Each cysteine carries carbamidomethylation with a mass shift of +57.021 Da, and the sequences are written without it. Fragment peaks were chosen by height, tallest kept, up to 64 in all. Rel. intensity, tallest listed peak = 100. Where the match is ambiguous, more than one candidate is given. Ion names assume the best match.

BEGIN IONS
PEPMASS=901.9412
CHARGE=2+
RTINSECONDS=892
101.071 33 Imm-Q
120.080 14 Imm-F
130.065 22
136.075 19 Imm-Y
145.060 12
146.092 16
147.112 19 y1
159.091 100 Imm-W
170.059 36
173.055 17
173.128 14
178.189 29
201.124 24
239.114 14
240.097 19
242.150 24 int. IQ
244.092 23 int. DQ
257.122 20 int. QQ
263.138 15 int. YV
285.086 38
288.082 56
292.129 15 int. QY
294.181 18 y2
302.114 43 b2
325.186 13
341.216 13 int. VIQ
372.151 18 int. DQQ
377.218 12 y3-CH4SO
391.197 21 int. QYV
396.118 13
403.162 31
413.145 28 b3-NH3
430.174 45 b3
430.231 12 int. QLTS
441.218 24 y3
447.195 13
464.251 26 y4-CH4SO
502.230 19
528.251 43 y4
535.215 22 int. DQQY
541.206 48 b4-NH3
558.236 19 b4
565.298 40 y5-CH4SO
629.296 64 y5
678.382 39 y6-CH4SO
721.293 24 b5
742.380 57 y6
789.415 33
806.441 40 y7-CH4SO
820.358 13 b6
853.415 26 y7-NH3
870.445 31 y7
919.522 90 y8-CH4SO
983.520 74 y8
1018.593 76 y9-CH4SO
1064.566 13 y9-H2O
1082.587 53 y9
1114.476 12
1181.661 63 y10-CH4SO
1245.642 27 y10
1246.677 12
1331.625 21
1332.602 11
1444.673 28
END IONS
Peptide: WDQQYVIQLTSM[Oxidation]FK - near certain
Formula: C83H123N19O24S | Monoisotopic mass: 1801.8709 Da | Precursor error: -1.7 ppm | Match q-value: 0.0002 | Measured neutral mass: 1801.868 Da | Order taken from the database: W1-D2

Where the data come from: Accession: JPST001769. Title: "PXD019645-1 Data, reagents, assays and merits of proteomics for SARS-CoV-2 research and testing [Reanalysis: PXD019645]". Proteolysis: trypsin. Spectra from Orbitrap Fusion Lumos.